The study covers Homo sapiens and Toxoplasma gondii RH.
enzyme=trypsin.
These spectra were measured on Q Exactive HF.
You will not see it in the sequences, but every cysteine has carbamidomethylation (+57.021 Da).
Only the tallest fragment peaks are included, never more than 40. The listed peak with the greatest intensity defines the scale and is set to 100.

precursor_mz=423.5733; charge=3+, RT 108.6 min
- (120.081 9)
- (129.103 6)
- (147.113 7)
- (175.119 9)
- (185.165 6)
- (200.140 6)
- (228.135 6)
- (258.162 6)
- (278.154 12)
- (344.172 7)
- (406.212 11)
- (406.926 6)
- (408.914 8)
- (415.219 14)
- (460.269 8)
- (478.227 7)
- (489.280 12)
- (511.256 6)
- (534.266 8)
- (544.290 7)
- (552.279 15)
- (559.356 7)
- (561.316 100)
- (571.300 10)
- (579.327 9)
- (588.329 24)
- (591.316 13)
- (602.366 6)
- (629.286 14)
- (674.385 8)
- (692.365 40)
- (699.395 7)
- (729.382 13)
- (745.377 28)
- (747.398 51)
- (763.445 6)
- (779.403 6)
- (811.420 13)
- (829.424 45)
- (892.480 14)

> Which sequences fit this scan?
VLNIHTLAEMK (confident)

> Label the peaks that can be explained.
129.10: y1-H2O; 147.11: y1; 185.17: a2; 278.15: y2; 406.21: y7-H2O++; 415.22: y7++; 591.32: y5; 692.37: y6; 811.42: y7-H2O; 829.42: y7

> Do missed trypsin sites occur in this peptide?
No.